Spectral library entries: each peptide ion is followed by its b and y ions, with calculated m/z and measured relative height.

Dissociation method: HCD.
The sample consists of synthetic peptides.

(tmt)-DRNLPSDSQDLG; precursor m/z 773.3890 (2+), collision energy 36
    189.123/30 "y2"
    345.197/50 "b1"
    456.759/20 "b6^2"
    501.298/20 "b2"
    514.272/680 "b7^2"
    557.788/50 "b8^2"
    615.341/30 "b3"
    621.817/110 "b9^2"
    679.331/1000 "b10^2"
    728.425/60 "b4"
    735.873/60 "b11^2"
    818.353/30 "y8"
    1027.537/60 "b7"
    1114.569/20 "b8"
    1242.628/10 "b9"
    1357.655/40 "b10"

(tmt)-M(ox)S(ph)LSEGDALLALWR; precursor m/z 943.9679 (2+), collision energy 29
    175.119/430 "y1"
    361.198/210 "y2"
    377.206/270 "b1"
    474.282/130 "y3"
    544.204/160 "b2"
    545.319/360 "y4"
    842.525/1000 "y7"
    873.363/120 "b5"
    1014.573/490 "y9"
    1045.411/400 "b7"
    1143.616/230 "y10"
    1229.532/170 "b9"
    1230.648/380 "y11"
    1343.732/540 "y12"

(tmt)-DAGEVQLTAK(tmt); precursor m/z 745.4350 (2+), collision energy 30
    345.197/760 "b1"
    376.276/1000 "y1"
    416.234/220 "b2"
    447.313/340 "y2"
    473.256/160 "b3"
    548.361/470 "y3"
    602.298/620 "b4"
    661.445/280 "y4"
    701.367/460 "b5"
    789.503/340 "y5"
    829.425/460 "b6"
    888.572/280 "y6"
    942.509/310 "b7"
    1043.557/170 "b8"
    1074.636/180 "y8"
    1114.594/130 "b9"
    1145.673/220 "y9"

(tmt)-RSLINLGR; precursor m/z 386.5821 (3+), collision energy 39
    175.119/560 "y1"
    193.639/400 "b1^2"
    232.140/380 "y2"
    237.155/350 "b2^2"
    293.697/160 "b3^2"
    345.224/380 "y3"
    350.239/190 "b4^2"
    407.261/960 "b5^2"
    459.267/1000 "y4"
    463.803/70 "b6^2"
    473.303/30 "b2"
    492.314/140 "b7^2"
    572.352/250 "y5"
    586.387/60 "b3"
    685.436/90 "y6"
    699.471/40 "b4"
    772.468/110 "y7"
    813.514/90 "b5"

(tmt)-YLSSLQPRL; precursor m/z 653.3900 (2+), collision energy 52
    132.102/20 "y1"
    288.203/30 "y2"
    385.256/210 "y3"
    393.234/1000 "b1"
    506.318/400 "b2"
    513.314/70 "y4"
    593.350/510 "b3"
    680.382/330 "b4"
    713.430/20 "y6"
    793.466/30 "b5"
    800.462/60 "y7"
    913.547/10 "y8"

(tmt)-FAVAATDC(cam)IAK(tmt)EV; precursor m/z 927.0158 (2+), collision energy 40
    377.239/700 "b1"
    448.276/1000 "b2"
    547.344/590 "b3"
    604.387/220 "y3"
    618.381/400 "b4"
    675.424/250 "y4"
    689.418/200 "b5"
    788.508/60 "y5"
    790.466/70 "b6"
    803.955/50 "b11^2"
    868.476/20 "b12^2"
    905.493/210 "b7"
    948.539/130 "y6"
    1063.566/50 "y7"
    1065.524/100 "b8"
    1164.613/50 "y8"
    1178.608/50 "b9"
    1235.650/50 "y9"
    1249.645/40 "b10"
    1306.687/70 "y10"
    1405.756/20 "y11"
    1476.793/30 "y12"

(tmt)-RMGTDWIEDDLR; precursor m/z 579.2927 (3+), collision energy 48
    175.119/510 "y1"
    193.639/70 "b1^2"
    287.670/20 "b3^2"
    288.203/1000 "y2"
    338.194/40 "b4^2"
    386.271/40 "b1"
    395.708/910 "b5^2"
    403.230/100 "y3"
    488.747/60 "b6^2"
    518.257/30 "y4"
    545.289/20 "b7^2"
    647.299/60 "y5"
    667.324/10 "b9^2"
    675.381/20 "b4"
    760.384/30 "y6"
    790.408/150 "b5"
    946.463/20 "y7"
    976.487/20 "b6"